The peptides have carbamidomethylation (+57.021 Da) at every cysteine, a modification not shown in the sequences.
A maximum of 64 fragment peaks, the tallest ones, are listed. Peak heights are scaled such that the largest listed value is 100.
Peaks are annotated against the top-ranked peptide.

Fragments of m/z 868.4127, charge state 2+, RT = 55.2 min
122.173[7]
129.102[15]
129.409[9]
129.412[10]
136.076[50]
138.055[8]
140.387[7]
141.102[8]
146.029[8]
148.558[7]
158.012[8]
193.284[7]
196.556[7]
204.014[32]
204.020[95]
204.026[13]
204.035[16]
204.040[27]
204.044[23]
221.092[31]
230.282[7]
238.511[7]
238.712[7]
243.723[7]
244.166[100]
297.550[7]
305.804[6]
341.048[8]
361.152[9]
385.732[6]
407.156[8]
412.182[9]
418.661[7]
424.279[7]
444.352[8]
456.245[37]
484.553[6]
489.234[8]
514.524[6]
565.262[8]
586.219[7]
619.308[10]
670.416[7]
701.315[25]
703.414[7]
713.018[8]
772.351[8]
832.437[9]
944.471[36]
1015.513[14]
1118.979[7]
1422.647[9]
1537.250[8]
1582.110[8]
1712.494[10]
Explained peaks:
y(2)	244.17
y(4)	456.25
y(5)	619.31
y(8)	944.47
y(9)	1015.51
b(2)	221.09
b(4)	407.16
y(1)-H2O	129.10
int. PVEY	489.23
int. PVEYPD	701.32
imm. Y	136.08
Proposed peptides:
#1 YGADSVQAPVEYPDPK (prob. 0.90)
Modifications: none
Monoisotopic mass: 1734.8101 Da
Error: +0.4 ppm
Bond coverage: 7 of 15
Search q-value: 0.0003
Precursor neutral mass: 1734.811 Da
Order not fixed by the main ion series: Y1-G2, A3-D4, S5-Q7, P9-E11, P13-D14, P15-K16

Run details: The proteins had been digested by trypsin. Acquired on Q Exactive.